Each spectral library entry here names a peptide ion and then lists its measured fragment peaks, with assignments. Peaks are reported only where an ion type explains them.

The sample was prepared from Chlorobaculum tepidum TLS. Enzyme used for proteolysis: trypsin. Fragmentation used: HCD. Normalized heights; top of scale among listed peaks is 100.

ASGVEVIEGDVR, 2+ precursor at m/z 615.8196
[
{198.087, 47} b3-H2O
{216.097, 27} b3
{244.129, 13} SGV internal
{274.187, 99} y2
{286.140, 14} GVE internal
{287.171, 35} a4
{315.166, 18} b4
{446.235, 26} y4
{575.279, 40} y5
{688.362, 83} y6
{787.429, 59} y7
{916.472, 100} y8
{1072.563, 17} y10
]
P(correct): 99%

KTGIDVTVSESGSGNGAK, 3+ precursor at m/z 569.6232
[
{189.087, 17} SE-CO internal
{199.071, 12} SE-H2O internal
{217.082, 15} SE internal
{270.144, 7} b3-NH3
{275.172, 10} y3
{349.198, 10} b7-H2O++
{389.217, 8} y4
{446.236, 18} y5
{515.283, 24} b5
{533.268, 22} y6
{590.290, 76} y7
{614.350, 26} b6
{659.310, 7} y8-H2O
{660.294, 7} y8-NH3
{677.322, 100} y8
{697.388, 38} b7-H2O
{715.398, 50} b7
{796.452, 8} b8-H2O
{806.363, 25} y9
{814.466, 24} b8
{875.388, 10} y10-H2O
{883.490, 20} b9-H2O
{893.396, 58} y10
{992.465, 7} y11
]
P(correct): 99%

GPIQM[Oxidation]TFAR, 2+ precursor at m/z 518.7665
[
{240.171, 18} a3
{246.156, 13} y2
{250.155, 5} b3-H2O
{268.165, 15} b3
{339.202, 5} PIQ internal
{376.181, 12} y6-H2O++
{379.198, 4} b4-NH3
{393.225, 13} y3
{396.224, 4} b4
{458.257, 4} y8-CH4SO++
{476.261, 4} y4-H2O
{477.246, 4} y4-NH3
{490.256, 20} y8++
{494.273, 32} y4
{577.310, 52} y5-CH4SO
{641.308, 42} y5
{705.368, 100} y6-CH4SO
{751.356, 5} y6-H2O
{752.340, 16} y6-NH3
{769.366, 83} y6
{818.452, 50} y7-CH4SO
{882.450, 34} y7
]
P(correct): 99%

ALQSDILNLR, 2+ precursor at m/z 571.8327
[
{185.128, 8} b2
{199.180, 4} IL-CO internal
{200.139, 3} LN-CO internal
{201.123, 3} DI-CO internal
{227.175, 3} IL internal
{228.134, 2} LN internal
{229.118, 2} DI internal
{288.203, 4} y2
{295.176, 2} b3-H2O
{313.187, 2} b3
{372.225, 3} y6++
{385.221, 2} y3-NH3
{402.246, 8} y3
{470.764, 14} y8-H2O++
{515.330, 16} y4
{562.826, 7} prec-H2O++
{628.414, 12} y5
{725.431, 3} y6-H2O
{726.420, 4} y6-NH3
{743.441, 100} y6
{830.473, 34} y7
{940.524, 2} y8-H2O
{941.505, 8} y8-NH3
{958.531, 18} y8
]
P(correct): 99%

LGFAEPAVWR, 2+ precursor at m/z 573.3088
[
{191.118, 7} FA-CO internal
{201.087, 6} AE internal
{205.097, 5} GF internal
{219.112, 7} FA internal
{268.165, 4} PAV internal
{276.134, 6} GFA internal
{300.171, 54} b3-H2O
{314.682, 3} y5++
{318.181, 12} b3
{344.171, 2} y2-NH3
{348.156, 3} FAE internal
{357.192, 62} AVW internal
{361.198, 6} y2
{361.224, 3} a4
{389.218, 4} b4
{405.176, 4} GFAE internal
{531.304, 3} y4
{611.331, 4} y5-NH3
{628.356, 100} y5
{739.389, 4} y6-H2O
{757.398, 26} y6
{810.421, 3} y7-H2O
{828.435, 39} y7
{975.503, 9} y8
{1032.524, 23} y9
]
P(correct): 99%